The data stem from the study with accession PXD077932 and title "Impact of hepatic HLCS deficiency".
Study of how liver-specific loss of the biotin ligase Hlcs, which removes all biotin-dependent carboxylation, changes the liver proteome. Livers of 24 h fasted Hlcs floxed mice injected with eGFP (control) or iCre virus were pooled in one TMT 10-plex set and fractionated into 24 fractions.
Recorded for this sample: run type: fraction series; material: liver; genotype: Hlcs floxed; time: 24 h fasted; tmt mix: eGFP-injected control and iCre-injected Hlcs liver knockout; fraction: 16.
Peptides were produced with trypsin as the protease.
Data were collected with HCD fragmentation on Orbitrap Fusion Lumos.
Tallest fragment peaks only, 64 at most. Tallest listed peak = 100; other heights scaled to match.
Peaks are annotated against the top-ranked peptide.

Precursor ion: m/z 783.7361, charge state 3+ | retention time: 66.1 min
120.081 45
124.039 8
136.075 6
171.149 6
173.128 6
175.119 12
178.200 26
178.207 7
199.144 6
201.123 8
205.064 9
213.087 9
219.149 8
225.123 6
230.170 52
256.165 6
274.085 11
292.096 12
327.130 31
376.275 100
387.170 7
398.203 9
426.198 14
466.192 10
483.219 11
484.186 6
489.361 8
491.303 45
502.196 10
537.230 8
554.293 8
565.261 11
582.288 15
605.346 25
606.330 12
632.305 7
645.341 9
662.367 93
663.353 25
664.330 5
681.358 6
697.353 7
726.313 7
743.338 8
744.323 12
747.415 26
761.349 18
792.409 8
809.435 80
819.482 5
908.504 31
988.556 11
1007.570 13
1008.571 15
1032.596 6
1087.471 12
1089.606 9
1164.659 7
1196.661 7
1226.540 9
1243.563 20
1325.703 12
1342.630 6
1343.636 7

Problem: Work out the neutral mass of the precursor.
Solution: Applying (m/z − 1.00728) × 3 yields 2348.186 Da.

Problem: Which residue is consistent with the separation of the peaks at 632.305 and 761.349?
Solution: A gap of 129.044 fits glutamate (E), residue mass 129.043.

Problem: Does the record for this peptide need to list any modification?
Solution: Yes, the peptide carries oxidation on M2 and a TMT 6/10/11-plex tag on K20.

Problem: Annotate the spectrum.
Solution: {"120.081": "imm(F)", "171.149": "internal VV-CO", "173.128": "internal SL-CO", "199.144": "internal VV", "201.123": "internal SL", "205.064": "b(2)", "213.087": "internal PD", "230.170": "whole tag", "256.165": "internal VGV", "274.085": "b(3)-H2O", "292.096": "b(3)", "327.130": "internal PDN", "376.275": "y(1)", "387.170": "b(4)-H2O", "426.198": "internal PDNV", "483.219": "internal PDNVG", "491.303": "y(2)", "502.196": "b(5)-NH3", "582.288": "internal PDNVGV", "605.346": "y(3)", "632.305": "b(6)", "645.341": "y(4)-NH3", "662.367": "y(4)", "697.353": "b(7)-CH4SO", "743.338": "b(7)-H2O", "744.323": "b(7)-NH3", "761.349": "b(7)", "792.409": "y(5)-NH3", "809.435": "y(5)", "908.504": "y(6)", "1007.570": "y(7)", "1008.571": "y(7) iso1", "1087.471": "b(10)", "1089.606": "y(8)-NH3", "1226.540": "b(12)-NH3", "1243.563": "b(12)", "1342.630": "b(13)", "1343.636": "b(13) iso1"}

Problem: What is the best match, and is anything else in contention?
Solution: GM(+15.99)SLNLEPDNVGVVVFGNDK(+229.16)
How sure: 99%
Other contenders: nothing close